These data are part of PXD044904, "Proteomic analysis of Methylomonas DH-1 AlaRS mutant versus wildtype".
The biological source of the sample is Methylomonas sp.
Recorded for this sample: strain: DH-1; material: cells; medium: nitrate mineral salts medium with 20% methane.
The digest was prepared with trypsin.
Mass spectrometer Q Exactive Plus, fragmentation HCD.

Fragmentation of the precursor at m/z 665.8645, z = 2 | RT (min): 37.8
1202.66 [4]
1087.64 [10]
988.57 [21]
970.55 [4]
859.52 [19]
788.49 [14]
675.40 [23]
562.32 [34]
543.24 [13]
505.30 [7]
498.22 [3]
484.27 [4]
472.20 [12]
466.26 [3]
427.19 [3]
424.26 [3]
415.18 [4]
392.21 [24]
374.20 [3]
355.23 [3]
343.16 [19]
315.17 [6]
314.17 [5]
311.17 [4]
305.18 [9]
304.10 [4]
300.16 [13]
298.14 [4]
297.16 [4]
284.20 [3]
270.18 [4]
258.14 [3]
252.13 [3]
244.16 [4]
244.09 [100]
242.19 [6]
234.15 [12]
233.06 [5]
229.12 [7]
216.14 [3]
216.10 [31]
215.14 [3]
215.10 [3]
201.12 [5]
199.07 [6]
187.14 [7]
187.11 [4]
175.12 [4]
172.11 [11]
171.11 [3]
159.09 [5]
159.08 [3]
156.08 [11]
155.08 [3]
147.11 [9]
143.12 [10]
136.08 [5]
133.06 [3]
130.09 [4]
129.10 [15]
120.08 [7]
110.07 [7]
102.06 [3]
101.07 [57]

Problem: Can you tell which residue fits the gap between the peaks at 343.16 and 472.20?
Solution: The observed gap, 129.04, agrees with the residue mass of glutamate (E), 129.04.

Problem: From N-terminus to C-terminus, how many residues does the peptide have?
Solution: Peptide length = 13 residues.

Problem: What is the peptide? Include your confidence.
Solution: (+57.02)-ADVEALLGLSASK [90%]

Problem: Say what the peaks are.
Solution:
| m/z | ion |
|---|---|
| 147.11 | y1+ |
| 234.15 | y2+ |
| 305.18 | y3+ |
| 392.21 | y4+ |
| 505.30 | y5+ |
| 562.32 | y6+ |
| 675.40 | y7+ |
| 788.49 | y8+ |
| 859.52 | y9+ |
| 988.57 | y10+ |
| 1087.64 | y11+ |
| 1202.66 | y12+ |
| 244.09 | b2+ |
| 343.16 | b3+ |
| 472.20 | b4+ |
| 543.24 | b5+ |
| 129.10 | y1-H2O+ |
| 130.09 | y1-NH3+ |
| 216.14 | y2-H2O+ |
| 374.20 | y4-H2O+ |
| 970.55 | y10-H2O+ |
| 101.07 | a1+ |
| 216.10 | a2+ |
| 315.17 | a3+ |
| 143.12 | int(LG-CO) |
| 159.08 | int(SA) |
| 171.11 | int(LG) |
| 187.11 | int(DV-CO) |
| 201.12 | int(LS) |
| 215.10 | int(DV) |
| 229.12 | int(VE) |
| 258.14 | int(GLS) |
| 284.20 | int(LLG) |
| 300.16 | int(VEA) |
| 314.17 | int(EAL) |
| 355.23 | int(ALLG) |
| 415.18 | int(DVEA) |
| 102.06 | imm. E |

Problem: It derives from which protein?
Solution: Phenylalanine--tRNA ligase beta subunit (pheT, A0A177N5A2, Methylomonas koyamae), residues 616 to 628.

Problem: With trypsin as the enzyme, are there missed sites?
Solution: Count: 0.

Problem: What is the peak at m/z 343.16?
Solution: The signal at m/z 343.16 corresponds to b3+, namely the first 3 residues (ADV), charge 1+.

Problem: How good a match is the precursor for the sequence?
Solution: Calc. m/z 665.8643, error +0.3 ppm.